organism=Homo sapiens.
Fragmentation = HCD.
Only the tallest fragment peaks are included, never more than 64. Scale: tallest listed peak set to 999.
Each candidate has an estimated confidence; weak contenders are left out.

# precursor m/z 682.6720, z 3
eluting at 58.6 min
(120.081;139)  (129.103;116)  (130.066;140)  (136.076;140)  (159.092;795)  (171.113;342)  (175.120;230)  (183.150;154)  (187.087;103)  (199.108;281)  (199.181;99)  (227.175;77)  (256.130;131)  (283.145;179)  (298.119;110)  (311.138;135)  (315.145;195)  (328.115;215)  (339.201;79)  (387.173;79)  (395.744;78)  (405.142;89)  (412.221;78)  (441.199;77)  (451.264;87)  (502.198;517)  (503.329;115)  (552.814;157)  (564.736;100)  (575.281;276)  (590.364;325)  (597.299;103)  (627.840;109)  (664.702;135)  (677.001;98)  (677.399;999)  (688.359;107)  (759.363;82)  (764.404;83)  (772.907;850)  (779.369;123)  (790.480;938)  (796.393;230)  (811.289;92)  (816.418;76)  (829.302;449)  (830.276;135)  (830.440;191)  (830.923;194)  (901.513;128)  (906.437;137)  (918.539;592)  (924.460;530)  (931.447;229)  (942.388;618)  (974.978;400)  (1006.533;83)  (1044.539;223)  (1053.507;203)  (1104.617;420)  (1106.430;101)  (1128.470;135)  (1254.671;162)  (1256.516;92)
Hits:
* PTGMDPDDIWQLSSSLKR, 99%
Mods: none
Molecular formula: C88H140N24O30S
Theoretical neutral mass: 2044.9888 Da
Precursor mass error: +2.6 ppm
Explained intensity: 69%
Precursor neutral mass: 2044.994 Da
Order taken from the database: P6-D8, S15-K17
Peaks accounted for:
159.092  immonium W
171.113  a_2
175.120  y_1
199.108  b_2
256.130  b_3
315.145  int(WQ)
328.115  int(DPD)
339.201  y_6 2+
387.173  b_4
395.744  y_7 2+
405.142  int(TGMD)
441.199  int(PDDI)
451.264  y_8-NH3 2+
502.198  b_5
503.329  y_4
552.814  y_9 2+
590.364  y_5
677.001  parent-NH3 3+
677.399  y_6
772.907  y_13 2+
790.480  y_7
811.289  b_8-H2O
829.302  b_8
901.513  y_8-NH3
918.539  y_8
924.460  y_16 2+
942.388  b_9
974.978  y_17 2+
1104.617  y_9
1128.470  b_10
1256.516  b_11